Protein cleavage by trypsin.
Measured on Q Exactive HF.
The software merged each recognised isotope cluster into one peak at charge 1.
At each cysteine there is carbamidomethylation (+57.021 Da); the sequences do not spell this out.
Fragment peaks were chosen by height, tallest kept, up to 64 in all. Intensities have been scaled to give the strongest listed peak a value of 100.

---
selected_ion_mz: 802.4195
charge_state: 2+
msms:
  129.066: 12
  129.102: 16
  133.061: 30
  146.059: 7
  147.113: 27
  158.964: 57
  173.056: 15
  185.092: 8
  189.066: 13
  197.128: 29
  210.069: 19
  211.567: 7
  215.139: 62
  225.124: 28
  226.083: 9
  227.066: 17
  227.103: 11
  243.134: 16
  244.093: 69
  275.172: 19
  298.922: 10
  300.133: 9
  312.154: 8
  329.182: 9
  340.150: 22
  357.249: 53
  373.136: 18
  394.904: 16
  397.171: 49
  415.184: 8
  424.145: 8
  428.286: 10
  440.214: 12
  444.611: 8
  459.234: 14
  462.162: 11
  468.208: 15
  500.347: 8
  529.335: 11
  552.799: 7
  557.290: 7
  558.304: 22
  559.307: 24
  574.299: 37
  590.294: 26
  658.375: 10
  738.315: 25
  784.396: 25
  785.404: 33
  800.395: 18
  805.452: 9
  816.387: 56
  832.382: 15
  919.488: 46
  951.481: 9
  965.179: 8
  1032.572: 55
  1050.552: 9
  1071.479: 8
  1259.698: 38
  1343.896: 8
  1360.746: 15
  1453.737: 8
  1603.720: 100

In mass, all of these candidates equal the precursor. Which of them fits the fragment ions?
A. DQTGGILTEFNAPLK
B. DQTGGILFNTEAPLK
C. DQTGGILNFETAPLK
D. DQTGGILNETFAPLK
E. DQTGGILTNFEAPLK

C, i.e. DQTGGILNFETAPLK.

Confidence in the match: 99%
Fragment ions:
147.113  y1 +K
357.249  y3 +PL
428.286  y4 +A
529.335  y5 +T
658.375  y6 +E
805.452  y7 +F
919.488  y8 +N
1032.572  y9 +L
1259.698  y12 +GGI
1360.746  y13 +T
244.093  b2 +DQ
129.102  y1-18
226.083  b2-18
227.066  b2-17
329.182  internal-TGGI